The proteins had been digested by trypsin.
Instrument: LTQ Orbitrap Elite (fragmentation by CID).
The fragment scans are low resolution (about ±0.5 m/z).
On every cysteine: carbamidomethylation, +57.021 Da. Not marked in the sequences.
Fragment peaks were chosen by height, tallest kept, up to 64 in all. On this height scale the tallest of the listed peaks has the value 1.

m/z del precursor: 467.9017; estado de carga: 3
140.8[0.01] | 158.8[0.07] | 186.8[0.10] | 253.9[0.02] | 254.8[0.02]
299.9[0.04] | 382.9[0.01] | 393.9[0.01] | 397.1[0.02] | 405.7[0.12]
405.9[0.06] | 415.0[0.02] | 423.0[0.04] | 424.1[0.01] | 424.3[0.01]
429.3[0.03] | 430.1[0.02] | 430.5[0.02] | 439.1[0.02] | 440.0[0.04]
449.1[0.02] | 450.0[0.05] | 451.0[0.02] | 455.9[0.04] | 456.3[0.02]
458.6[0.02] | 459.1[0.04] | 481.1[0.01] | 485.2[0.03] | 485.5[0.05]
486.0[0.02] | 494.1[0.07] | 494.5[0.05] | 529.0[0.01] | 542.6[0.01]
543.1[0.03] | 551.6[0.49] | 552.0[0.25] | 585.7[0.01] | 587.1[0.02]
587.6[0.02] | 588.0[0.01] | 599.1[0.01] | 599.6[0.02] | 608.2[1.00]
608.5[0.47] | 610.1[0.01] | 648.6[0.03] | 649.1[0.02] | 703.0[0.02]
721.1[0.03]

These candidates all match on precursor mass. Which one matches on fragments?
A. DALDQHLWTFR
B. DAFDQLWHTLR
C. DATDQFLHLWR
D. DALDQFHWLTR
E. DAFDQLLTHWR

The answer is A, DALDQHLWTFR.

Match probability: 0.95
Peaks accounted for: 423.0 is y3+ | 494.1 is y7++ | 551.6 is y8++ | 608.2 is y9++ | 405.7 is y9+++ | 186.8 is b2+ | 299.9 is b3+ | 543.1 is b5+ | 424.1 is y3+ 13C